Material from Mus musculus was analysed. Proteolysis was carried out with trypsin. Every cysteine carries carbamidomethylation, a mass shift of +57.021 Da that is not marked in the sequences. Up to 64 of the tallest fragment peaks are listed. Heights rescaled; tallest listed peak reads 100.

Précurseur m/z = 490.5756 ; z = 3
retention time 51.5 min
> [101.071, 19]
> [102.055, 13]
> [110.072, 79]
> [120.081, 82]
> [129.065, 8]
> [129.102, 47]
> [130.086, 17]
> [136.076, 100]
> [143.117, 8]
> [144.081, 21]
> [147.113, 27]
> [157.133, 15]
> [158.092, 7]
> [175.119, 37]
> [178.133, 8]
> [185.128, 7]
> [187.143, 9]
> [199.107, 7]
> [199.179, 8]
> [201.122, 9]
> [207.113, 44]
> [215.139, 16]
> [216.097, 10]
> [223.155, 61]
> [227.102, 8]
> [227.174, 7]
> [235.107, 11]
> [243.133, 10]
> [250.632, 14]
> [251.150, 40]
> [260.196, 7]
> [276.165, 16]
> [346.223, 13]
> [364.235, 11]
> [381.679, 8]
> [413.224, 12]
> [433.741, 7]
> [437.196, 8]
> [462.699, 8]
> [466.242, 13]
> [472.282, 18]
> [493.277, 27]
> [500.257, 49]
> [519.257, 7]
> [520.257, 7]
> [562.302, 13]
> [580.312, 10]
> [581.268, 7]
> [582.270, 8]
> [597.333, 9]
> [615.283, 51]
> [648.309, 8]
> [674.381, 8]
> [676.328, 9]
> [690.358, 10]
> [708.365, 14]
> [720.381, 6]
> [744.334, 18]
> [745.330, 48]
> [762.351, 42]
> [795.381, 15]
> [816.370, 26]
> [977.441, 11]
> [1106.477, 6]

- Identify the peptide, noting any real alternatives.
  HILESQFDSHTR
Estimated confidence: almost certain
Other contenders: none

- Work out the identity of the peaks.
  175.119 is y(1); 276.165 is y(2); 413.224 is y(3); 207.113 is y(3)++; 500.257 is y(4); 250.632 is y(4)++; 615.283 is y(5); 762.351 is y(6); 381.679 is y(6)++; 977.441 is y(8); 1106.477 is y(9); 251.150 is b(2); 364.235 is b(3); 493.277 is b(4); 580.312 is b(5); 708.365 is b(6); 648.309 is b(11)++; 158.092 is y(1)-NH3; 744.334 is y(6)-H2O; 745.330 is y(6)-NH3; 437.196 is y(7)-NH3++; 346.223 is b(3)-H2O; 562.302 is b(5)-H2O; 690.358 is b(6)-H2O; 223.155 is a(2); 199.179 is internal-IL-CO; 215.139 is internal-LE-CO; 216.097 is internal-SQ; 227.174 is internal-IL; 243.133 is internal-LE; 101.071 is immonium Q; 102.055 is immonium E; 110.072 is immonium H; 120.081 is immonium F

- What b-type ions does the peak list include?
  b2, b3, b4, b5, b6 and b11.

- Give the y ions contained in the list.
  y1, y2, y3, y4, y5, y6, y8 and y9.

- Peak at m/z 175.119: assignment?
  m/z 175.119 is labelled y(1), which refers to the last residue (R), charge 1+.